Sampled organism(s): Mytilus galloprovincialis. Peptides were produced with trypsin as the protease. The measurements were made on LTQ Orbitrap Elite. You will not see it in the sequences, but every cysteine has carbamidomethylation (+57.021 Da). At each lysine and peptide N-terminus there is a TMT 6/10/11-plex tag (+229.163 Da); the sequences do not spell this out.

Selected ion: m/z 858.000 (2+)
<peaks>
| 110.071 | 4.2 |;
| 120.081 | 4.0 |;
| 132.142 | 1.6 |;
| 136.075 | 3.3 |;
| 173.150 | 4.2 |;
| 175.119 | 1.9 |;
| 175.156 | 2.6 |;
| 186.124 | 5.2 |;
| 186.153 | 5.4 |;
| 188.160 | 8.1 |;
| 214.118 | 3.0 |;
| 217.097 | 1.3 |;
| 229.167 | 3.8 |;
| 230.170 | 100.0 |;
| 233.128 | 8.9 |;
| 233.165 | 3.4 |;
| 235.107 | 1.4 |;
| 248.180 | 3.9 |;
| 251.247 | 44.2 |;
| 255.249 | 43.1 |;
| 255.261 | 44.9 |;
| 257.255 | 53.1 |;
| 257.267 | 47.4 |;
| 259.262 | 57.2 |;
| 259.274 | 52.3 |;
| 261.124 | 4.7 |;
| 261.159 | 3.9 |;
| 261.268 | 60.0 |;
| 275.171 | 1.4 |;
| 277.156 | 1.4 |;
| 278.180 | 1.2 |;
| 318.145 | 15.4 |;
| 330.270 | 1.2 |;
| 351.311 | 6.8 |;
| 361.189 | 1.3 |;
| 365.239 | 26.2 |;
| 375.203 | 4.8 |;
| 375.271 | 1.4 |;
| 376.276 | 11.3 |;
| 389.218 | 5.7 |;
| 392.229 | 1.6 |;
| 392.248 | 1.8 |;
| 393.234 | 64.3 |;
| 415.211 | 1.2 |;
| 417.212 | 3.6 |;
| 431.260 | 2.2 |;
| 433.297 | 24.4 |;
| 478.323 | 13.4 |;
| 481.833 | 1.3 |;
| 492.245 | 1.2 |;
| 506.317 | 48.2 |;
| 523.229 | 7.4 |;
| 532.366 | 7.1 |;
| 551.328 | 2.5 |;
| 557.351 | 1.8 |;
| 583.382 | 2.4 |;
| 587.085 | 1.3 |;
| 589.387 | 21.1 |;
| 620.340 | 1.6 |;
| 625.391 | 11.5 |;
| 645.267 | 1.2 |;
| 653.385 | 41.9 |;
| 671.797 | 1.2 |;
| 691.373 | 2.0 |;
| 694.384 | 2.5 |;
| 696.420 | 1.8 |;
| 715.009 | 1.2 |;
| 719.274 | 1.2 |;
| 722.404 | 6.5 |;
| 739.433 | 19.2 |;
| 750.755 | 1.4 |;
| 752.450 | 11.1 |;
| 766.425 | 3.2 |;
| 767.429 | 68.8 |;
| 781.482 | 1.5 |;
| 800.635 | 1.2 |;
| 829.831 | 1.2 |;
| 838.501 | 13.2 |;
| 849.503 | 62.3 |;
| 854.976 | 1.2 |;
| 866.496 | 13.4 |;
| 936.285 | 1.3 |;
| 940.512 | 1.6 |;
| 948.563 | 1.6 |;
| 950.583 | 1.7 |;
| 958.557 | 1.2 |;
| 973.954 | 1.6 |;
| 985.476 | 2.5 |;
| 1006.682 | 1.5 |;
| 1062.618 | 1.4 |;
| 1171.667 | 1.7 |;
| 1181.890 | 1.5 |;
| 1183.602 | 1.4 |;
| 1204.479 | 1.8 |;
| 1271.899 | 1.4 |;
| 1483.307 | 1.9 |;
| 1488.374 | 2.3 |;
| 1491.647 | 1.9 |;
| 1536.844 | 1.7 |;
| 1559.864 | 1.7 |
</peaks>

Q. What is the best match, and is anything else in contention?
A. YLFNVPYGVGK
Assignment confidence: high

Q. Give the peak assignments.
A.
* 120.081 = imm. F
* 136.075 = imm. Y
* 214.118 = int. GVG
* 230.170 = intact tag
* 318.145 = int. PYG
* 361.189 = int. FNV
* 365.239 = a1
* 375.203 = int. LFN
* 376.276 = y1
* 393.234 = b1
* 417.212 = int. VPYG
* 433.297 = y2
* 478.323 = a2
* 506.317 = b2
* 532.366 = y3
* 589.387 = y4
* 625.391 = a3
* 653.385 = b3
* 739.433 = a4
* 752.450 = y5
* 767.429 = b4
* 838.501 = a5
* 849.503 = y6
* 866.496 = b5
* 948.563 = y7
* 1062.618 = y8

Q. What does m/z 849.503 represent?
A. The identity of the m/z 849.503 peak is y6: the last 6 residues (PYGVGK), charge 1+.

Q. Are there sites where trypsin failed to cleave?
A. No missed cleavages.